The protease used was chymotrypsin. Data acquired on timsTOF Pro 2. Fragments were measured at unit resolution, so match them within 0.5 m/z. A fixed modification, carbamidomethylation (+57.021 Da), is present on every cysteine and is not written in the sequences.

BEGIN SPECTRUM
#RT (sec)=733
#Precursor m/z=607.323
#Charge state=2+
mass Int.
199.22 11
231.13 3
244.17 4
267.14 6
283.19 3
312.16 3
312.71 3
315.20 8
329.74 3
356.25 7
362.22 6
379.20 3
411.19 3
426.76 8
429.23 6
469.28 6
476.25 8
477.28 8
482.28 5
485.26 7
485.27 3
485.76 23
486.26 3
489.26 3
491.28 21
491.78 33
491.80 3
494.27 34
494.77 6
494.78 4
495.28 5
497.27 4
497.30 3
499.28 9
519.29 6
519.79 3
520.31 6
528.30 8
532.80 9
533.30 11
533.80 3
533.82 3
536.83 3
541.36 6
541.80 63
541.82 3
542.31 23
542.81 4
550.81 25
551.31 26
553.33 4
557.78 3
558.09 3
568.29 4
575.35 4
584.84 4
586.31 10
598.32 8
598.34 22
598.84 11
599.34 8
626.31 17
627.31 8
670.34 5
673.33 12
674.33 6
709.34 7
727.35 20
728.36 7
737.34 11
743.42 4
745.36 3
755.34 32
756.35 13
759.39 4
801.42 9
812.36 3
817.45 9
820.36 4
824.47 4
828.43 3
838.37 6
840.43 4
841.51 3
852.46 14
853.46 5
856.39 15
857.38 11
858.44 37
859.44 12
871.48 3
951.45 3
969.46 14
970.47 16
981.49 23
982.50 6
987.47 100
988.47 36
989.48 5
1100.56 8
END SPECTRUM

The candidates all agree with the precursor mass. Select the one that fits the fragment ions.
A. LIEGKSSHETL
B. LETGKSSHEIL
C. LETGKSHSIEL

Answer A: LIEGKSSHETL.

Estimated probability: 99%
Annotation:
m/z 362.22: y3
m/z 499.28: y4
m/z 586.31: y5
m/z 673.33: y6
m/z 801.42: y7
m/z 858.44: y8
m/z 987.47: y9
m/z 494.27: y9++
m/z 1100.56: y10
m/z 550.81: y10++
m/z 356.25: b3
m/z 541.36: b5
m/z 852.46: b8
m/z 981.49: b9
m/z 491.28: b9++
m/z 568.29: y5-H2O
m/z 840.43: y8-H2O
m/z 969.46: y9-H2O
m/z 970.47: y9-NH3
m/z 199.22: a2
m/z 824.47: a8
m/z 541.80: b10++ or y10-H2O++
m/z 598.34: precursor-H2O++
m/z 674.33: y6 isotope
m/z 853.46: b8 isotope
m/z 859.44: y8 isotope
m/z 982.50: b9 isotope
m/z 988.47: y9 isotope